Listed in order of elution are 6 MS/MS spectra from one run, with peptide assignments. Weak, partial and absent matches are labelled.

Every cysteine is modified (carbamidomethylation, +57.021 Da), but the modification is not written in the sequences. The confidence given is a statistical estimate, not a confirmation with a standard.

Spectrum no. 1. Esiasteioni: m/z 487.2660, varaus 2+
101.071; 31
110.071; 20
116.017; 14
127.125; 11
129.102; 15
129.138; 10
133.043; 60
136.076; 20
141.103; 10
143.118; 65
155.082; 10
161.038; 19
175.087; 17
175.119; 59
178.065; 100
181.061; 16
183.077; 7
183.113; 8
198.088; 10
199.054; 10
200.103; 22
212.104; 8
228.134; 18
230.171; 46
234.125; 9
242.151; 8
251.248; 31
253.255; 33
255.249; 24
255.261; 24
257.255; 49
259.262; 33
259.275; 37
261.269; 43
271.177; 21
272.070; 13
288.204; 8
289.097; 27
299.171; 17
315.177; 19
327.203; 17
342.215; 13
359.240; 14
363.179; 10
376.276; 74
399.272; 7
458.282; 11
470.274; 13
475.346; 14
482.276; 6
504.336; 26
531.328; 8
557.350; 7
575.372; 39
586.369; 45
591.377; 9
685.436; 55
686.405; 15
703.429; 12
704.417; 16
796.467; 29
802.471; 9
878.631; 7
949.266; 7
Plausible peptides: {"CQVVQALR": 0.85}
Mods: only the fixed ones
Theoretical neutral mass: 972.5175 Da
Precursor error: -0.0 ppm
Share of listed intensity explained: 29%
Cleavages seen: 5 of 7
Measured neutral mass: 972.517 Da
Fragment matches: 101.071 Imm-Q, 133.043 a1, 175.119 y1, 271.177 y2-NH3, 272.070 b2-NH3, 288.204 y2, 289.097 b2, 299.171 internal VQA, 327.203 internal QVV, 342.215 y3-NH3, 359.240 y3, 470.274 y4-NH3, 586.369 y5, 685.436 y6, 796.467 y7-NH3

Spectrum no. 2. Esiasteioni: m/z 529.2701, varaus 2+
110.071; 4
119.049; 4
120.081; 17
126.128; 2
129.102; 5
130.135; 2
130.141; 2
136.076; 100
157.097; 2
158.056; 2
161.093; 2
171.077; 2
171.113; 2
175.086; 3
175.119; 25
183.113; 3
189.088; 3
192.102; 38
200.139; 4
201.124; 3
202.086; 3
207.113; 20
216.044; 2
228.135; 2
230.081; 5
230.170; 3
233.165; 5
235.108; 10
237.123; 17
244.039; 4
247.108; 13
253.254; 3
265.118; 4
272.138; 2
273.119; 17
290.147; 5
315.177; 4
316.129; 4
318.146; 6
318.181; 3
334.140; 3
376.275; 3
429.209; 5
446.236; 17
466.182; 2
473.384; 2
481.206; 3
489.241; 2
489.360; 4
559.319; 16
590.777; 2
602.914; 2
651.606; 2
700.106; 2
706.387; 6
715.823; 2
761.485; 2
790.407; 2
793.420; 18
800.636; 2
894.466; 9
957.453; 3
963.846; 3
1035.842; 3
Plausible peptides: {"YTSFIGVDR": 0.99}
Mods: none
Theoretical neutral mass: 1056.5240 Da
Precursor error: +1.5 ppm
Share of listed intensity explained: 69%
Cleavages seen: 7 of 8
Source protein: Uncharacterized protein (MGAL_10B047175, A0A8B6FZK4)
Measured neutral mass: 1056.526 Da
Fragment matches: 120.081 Imm-F, 129.102 internal GV-CO, 136.076 Imm-Y, 157.097 internal GV, 161.093 internal TS-CO, 171.077 internal TS-H2O, 171.113 internal IG, 175.119 y1, 189.088 internal TS, 207.113 internal SF-CO, 235.108 internal SF, 237.123 a2, 247.108 b2-H2O, 265.118 b2, 272.138 y2-H2O, 273.119 y2-NH3, 290.147 y2, 318.181 internal FIG, 334.140 b3-H2O, 429.209 y4-NH3, 446.236 y4, 481.206 b4-H2O, 559.319 y5, 706.387 y6, 793.420 y7, 894.466 y8

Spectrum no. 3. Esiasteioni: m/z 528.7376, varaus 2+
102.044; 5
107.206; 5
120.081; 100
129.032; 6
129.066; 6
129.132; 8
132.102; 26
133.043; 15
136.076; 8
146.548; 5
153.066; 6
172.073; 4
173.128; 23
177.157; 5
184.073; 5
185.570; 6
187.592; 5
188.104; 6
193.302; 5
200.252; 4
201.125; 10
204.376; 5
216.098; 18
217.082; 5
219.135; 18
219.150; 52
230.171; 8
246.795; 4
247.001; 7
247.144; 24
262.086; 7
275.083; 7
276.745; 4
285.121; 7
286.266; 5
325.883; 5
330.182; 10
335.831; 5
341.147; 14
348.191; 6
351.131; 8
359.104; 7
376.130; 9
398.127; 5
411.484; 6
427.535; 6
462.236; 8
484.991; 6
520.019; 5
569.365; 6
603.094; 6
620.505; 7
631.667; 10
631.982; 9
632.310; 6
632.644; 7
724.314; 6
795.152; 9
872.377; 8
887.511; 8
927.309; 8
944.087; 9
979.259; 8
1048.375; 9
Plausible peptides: {"FVTNCTDSI": 0.70}
Measured neutral mass: 1055.461 Da
Fragment matches: 120.081 Imm-F, 132.102 y1, 133.043 Imm-C(cam), 201.125 y2-H2O, 219.135 y2, 219.150 a2, 247.144 b2, 330.182 b3-H2O, 348.191 b3, 376.130 internal TNC, 462.236 b4

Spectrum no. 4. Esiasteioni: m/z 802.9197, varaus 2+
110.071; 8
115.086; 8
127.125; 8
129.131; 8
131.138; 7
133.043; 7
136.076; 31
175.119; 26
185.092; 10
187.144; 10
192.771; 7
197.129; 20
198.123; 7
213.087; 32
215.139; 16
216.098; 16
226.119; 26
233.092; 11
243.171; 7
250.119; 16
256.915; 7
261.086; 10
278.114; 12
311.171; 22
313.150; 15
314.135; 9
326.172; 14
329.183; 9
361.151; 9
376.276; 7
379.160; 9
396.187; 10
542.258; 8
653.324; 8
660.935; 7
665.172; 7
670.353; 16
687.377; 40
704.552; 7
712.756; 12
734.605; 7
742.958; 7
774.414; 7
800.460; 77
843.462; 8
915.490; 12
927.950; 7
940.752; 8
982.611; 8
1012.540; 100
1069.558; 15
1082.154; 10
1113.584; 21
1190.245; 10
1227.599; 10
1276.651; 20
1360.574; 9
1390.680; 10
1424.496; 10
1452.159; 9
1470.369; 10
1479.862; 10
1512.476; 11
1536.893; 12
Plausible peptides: {"ITNYTPDLPQSTVR": 0.99}
Mods: none
Theoretical neutral mass: 1603.8206 Da
Precursor error: +2.7 ppm
Share of listed intensity explained: 65%
Cleavages seen: 8 of 13
Source protein: Matrix metalloproteinase-17 (Membrane-inserted) (MGAL_10B044527, A0A8B6CG54)
Measured neutral mass: 1603.825 Da
Fragment matches: 136.076 Imm-Y, 175.119 y1, 185.092 internal PD-CO, 187.144 a2, 197.129 b2-H2O, 198.123 internal PQ-CO, 213.087 internal PD, 215.139 b2, 216.098 internal TN, 226.119 internal PQ, 250.119 internal NY-CO, 278.114 internal NY, 311.171 b3-H2O, 313.150 internal PQS, 314.135 internal TPD, 326.172 internal PDL, 329.183 b3, 361.151 internal TNY-H2O, 379.160 internal TNY, 670.353 y6-NH3, 687.377 y6, 800.460 y7, 915.490 y8, 1012.540 y9, 1113.584 y10, 1276.651 y11, 1390.680 y12

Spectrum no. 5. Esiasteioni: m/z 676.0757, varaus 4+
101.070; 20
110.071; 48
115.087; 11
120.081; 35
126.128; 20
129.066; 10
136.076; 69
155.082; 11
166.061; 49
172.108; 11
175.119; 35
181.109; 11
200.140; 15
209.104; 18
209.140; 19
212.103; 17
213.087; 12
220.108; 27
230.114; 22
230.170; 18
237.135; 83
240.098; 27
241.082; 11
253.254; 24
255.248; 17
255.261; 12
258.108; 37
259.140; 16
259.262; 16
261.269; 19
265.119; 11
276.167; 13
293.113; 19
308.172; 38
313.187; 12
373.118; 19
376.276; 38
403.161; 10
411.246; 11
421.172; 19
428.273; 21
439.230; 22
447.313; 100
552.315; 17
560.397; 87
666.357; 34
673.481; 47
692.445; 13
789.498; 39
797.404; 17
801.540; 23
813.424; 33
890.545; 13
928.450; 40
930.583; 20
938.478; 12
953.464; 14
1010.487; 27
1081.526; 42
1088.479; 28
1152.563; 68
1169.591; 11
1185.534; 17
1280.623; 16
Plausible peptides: {"VHAAGPGLERGEVDQPCDFNIYTR": 0.90}
Mods: only the fixed ones
Theoretical neutral mass: 2700.2714 Da
Precursor error: +0.8 ppm
Share of listed intensity explained: 36%
Cleavages seen: 11 of 23
Source protein: Calponin-homology (CH) domain-containing protein (MGAL_10B092334B, A0A8B6CEG0)
Measured neutral mass: 2700.274 Da
Fragment matches: 101.070 Imm-Q, 110.071 Imm-H, 120.081 Imm-F, 136.076 Imm-Y, 175.119 y1, 209.140 a2, 212.103 internal GPG, 237.135 b2, 259.140 y2-NH3, 276.167 y2, 308.172 b3, 373.118 internal PCD, 439.230 y3, 552.315 y4, 666.357 y5, 813.424 y6, 928.450 y7, 1088.479 y8, 1185.534 y9

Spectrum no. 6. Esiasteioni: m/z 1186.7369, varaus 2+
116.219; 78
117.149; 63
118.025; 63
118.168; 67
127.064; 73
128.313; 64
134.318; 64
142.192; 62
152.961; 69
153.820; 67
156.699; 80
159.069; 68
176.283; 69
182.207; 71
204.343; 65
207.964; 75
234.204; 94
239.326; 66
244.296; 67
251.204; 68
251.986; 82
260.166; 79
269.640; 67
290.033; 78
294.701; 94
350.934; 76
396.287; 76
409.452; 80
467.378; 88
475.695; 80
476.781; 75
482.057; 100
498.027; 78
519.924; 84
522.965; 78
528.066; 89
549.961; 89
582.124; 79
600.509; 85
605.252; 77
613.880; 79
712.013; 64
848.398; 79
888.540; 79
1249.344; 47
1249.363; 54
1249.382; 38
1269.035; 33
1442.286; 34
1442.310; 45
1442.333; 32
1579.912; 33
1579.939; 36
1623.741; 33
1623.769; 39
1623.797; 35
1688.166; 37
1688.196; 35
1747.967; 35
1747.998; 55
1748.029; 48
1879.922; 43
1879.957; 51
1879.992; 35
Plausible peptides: no confident match
Measured neutral mass: 2371.459 Da

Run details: The sample is from Mytilus galloprovincialis. Mediterranean mussels were challenged with waterborne Vibrio splendidus for 24 hours and hemolymph proteomes were compared with unchallenged controls. Hemocytes and serum were analysed separately, each as a TMT 10-plex of 5 control and 5 infected pools, fractionated into 8 high-pH fractions. Sample details: run type: fraction series; material: hemocytes; tmt mix: 5 control and 5 Vibrio splendidus infected pools; fraction: high pH fraction 2. Protease: trypsin. Instrument used: LTQ Orbitrap Elite.